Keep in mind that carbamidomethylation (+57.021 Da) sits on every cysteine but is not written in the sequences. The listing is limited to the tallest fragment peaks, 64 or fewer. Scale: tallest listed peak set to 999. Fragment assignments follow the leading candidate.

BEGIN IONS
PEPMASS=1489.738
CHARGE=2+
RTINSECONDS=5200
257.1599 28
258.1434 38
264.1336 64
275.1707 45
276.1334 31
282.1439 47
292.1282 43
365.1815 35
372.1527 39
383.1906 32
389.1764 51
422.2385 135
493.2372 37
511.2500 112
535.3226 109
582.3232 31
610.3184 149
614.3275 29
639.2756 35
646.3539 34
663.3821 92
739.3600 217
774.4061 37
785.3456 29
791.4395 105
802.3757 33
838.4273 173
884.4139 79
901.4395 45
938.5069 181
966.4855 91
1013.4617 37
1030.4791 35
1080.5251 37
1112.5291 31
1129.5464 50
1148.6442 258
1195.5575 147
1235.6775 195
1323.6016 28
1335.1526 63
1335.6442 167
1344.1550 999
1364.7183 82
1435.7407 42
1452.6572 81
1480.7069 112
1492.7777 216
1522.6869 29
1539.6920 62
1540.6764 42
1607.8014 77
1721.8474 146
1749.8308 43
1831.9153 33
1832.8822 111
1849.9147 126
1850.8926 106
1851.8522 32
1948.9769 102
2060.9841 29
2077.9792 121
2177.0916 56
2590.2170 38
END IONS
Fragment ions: 257.1599: y2-H2O+, 258.1434: y2-NH3+, 264.1336: a2+, 275.1707: y2+, 276.1334: int. FQ, 282.1439: int. PPS, 292.1282: b2+, 372.1527: b3-NH3+, 383.1906: int. PPST, 389.1764: b3+, 422.2385: y3+, 511.2500: int. PPSTQ, 535.3226: y4+, 610.3184: int. PPSTQV, 614.3275: int. PIFQQ, 646.3539: y5-NH3+, 663.3821: y5+, 774.4061: y6-NH3+, 785.3456: b7-NH3+, 791.4395: y6+, 802.3757: b7+, 884.4139: b8-NH3+, 901.4395: b8+, 938.5069: y7+, 966.4855: y17-NH3++, 1013.4617: b9-NH3+, 1030.4791: b9+, 1080.5251: y19-NH3++, 1112.5291: b10-NH3+, 1129.5464: b10+, 1148.6442: y9+, 1235.6775: y10+, 1335.1526: y24-H2O++, 1335.6442: y24-NH3++, 1344.1550: y24++, 1364.7183: y11+, 1492.7777: y13+, 1607.8014: y14+, 1721.8474: y15+, 1832.8822: y16-NH3+, 1849.9147: y16+, 1948.9769: y17+, 2060.9841: y18-NH3+, 2177.0916: y19+
Candidate: QYPPSTQVEVQNDGAESPIFQQLFQK
Conf.: secure, 99%
Elemental formula: C133H200N34O44 | Calculated mass: 2977.4458 Da | Explained intensity: 76% | Bonds covered: 18 of 25 | Protein: Villin-1 (Vil1, Q62468) | Residues the ladder does not order: Q1-Y2, P4-Q7, G14-A15, P18-I19, Q25-K26

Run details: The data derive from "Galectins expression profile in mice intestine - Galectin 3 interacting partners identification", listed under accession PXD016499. The sample analysed here came from Mus musculus. The sample: strain: C57BL/6; material: jejunum enterocytes. The peptides result from digestion with trypsin. These are HCD spectra.